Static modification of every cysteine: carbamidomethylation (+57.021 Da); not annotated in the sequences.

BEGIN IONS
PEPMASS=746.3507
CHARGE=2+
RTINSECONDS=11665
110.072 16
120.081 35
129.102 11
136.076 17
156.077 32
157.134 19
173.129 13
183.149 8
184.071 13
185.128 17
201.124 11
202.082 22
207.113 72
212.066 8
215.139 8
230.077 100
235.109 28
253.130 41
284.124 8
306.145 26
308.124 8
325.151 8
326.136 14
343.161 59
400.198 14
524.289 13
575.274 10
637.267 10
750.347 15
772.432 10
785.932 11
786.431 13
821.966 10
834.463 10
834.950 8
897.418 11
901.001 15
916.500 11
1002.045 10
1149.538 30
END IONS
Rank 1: NDIPSSYMALFPH
Confidence in the match: probable
Next best: none
Chemical formula: C68H98N16O20S | Matched intensity: 57% | Bond coverage: 5 of 12 | From protein: Exportin-2 (CSE1L, P55060) | Location: 676-688 | Observed mass: 1490.687 Da
Marked peaks: {"b2": 230.08, "b3": 343.16, "y2": 253.13, "immonium F": 120.08, "y1": 156.08, "y10": 1149.54, "a2": 202.08, "internal-AL-CO": 157.13, "internal-AL": 185.13, "immonium Y": 136.08, "immonium H": 110.07, "b3-NH3": 326.14, "y3": 400.20, "internal-PSSYMA": 637.27, "y10²⁺": 575.27, "b2-H2O": 212.07, "b3-H2O": 325.15}

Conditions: The biological source of the sample is Homo sapiens. Conditions of this sample: material: formalin-fixed paraffin-embedded tumor tissue; clinical group: diffuse large B-cell lymphoma; mixed: patient tumor and super-SILAC cell line standard; extract: tryptic peptides, strong anion exchange fractionation. Precursor fragmentation: HCD.